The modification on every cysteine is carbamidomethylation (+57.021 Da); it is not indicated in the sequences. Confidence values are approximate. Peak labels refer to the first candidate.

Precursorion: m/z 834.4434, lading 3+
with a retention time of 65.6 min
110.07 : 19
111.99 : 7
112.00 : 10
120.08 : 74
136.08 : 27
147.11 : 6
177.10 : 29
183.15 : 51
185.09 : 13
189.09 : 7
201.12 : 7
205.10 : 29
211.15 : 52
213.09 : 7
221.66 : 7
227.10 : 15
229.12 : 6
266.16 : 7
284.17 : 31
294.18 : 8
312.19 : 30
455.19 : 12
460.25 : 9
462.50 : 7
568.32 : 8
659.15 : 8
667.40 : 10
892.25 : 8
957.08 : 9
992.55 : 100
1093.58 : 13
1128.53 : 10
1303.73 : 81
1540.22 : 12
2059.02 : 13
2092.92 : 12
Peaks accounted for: 147.11 is y1; 284.17 is y2; 568.32 is y5; 667.40 is y6; 992.55 is y9; 1303.73 is y12; 205.10 is b2; 266.16 is y2-H2O; 177.10 is a2; 183.15 is PI-CO internal; 185.09 is SP internal; 201.12 is IS internal; 211.15 is PI internal; 227.10 is PE internal; 229.12 is EV internal; 294.18 is PLT-H2O internal; 312.19 is PLT internal; 455.19 is YGFS internal; 110.07 is Imm-H; 120.08 is Imm-F; 136.08 is Imm-Y
Best hit: GFISEYGFSPIPLTPEVVNGIHK
Certainty: 90%
Modifications: none
Mass error: +3.3 ppm
Bond coverage: 7 of 22
Residues whose order the peaks leave open: G1-F2, I3-I11, P12-T14, P15-V17, N19-I21

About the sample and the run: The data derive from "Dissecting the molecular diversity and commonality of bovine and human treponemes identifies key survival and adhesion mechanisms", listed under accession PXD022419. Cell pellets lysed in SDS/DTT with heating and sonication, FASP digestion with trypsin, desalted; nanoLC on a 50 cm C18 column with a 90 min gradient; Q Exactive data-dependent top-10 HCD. The sample: organism: Treponema pedis; material: cell pellet. enzyme=trypsin. Tandem mass spectra were obtained on Q Exactive.